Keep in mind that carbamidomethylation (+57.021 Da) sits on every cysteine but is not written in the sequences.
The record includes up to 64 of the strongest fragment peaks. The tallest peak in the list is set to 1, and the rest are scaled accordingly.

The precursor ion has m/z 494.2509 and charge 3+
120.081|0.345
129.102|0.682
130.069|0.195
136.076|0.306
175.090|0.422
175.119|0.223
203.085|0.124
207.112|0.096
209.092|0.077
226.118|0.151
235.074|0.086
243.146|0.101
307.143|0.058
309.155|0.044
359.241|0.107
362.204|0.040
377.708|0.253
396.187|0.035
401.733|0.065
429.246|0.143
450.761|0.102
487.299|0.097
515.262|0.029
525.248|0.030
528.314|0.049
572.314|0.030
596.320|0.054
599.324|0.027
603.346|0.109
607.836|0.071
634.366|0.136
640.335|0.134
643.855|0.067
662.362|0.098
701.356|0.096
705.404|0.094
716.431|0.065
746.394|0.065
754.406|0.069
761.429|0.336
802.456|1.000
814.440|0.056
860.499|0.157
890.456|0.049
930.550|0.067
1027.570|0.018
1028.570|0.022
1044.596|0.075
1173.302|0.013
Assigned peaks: 802.456 -> y7; 175.090 -> a2; 120.081 -> immonium F; 175.119 -> y1; 634.366 -> y5; 203.085 -> b2; 359.241 -> y3; 243.146 -> internal NK; 487.299 -> y4; 705.404 -> y6; 235.074 -> internal SM(ox); 1044.596 -> y9; 930.550 -> y8; 401.733 -> y7++; 596.320 -> y10++; 515.262 -> internal PAFQA; 1028.570 -> y9-NH3 13C; 1027.570 -> y9-NH3
Putative peptide: MASM(ox)NKPAFQAIR
Confidence: confident, 99%
Also possible: none
Mods: oxidation on M4
Chemical formula: C63H105N19O18S2
Calculated monoisotopic mass: 1479.7326 Da
Precursor error: -1.2 ppm
From protein: Activating signal cointegrator 1 complex subunit 3 (ASCC3, Q8N3C0)
Protein's organism: Homo sapiens
Observed mass: 1479.731 Da
Stretches of unproven order: M1-A2, A11-I12

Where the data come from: Sample from Homo sapiens. Proteolysis was carried out with trypsin. The peptide ions were fragmented by HCD.